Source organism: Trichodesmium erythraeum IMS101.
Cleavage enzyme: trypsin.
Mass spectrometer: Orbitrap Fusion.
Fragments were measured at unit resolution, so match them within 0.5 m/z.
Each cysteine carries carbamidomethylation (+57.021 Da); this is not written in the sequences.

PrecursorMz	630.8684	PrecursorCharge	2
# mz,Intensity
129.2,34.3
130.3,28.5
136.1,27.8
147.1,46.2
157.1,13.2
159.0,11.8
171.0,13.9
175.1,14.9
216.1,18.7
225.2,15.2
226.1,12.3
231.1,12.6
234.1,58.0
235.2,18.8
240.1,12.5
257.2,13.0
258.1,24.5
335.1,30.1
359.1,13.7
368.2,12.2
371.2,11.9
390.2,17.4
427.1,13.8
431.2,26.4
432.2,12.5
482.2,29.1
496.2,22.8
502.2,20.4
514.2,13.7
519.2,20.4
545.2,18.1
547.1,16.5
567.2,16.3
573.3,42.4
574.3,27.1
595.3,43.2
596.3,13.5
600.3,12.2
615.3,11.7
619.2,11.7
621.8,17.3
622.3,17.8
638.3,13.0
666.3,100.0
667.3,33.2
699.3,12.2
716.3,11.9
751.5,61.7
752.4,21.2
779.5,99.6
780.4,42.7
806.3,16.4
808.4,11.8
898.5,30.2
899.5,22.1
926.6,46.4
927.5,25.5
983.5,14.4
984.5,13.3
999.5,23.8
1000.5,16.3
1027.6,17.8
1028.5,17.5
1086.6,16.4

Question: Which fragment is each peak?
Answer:
y1 +K	147.1
y2 +S	234.1
y3 +T	335.1
y4 +F	482.2
y5 +I	595.3
y6 +A	666.3
b4	496.2
b7 +VAI	779.5
b8 +F	926.6
b9 +T	1027.6
y2-H2O	216.1
a6	638.3
a1 or y1-H2O	129.2
y10-H2O or a10	1086.6
prec-H2O^2+	621.8
y5 M+1	596.3
y6 M+1	667.3
b7 M+1	780.4
b8 M+1	927.5

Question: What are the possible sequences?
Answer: RIPEVAIFTSK
Est. probability: 99%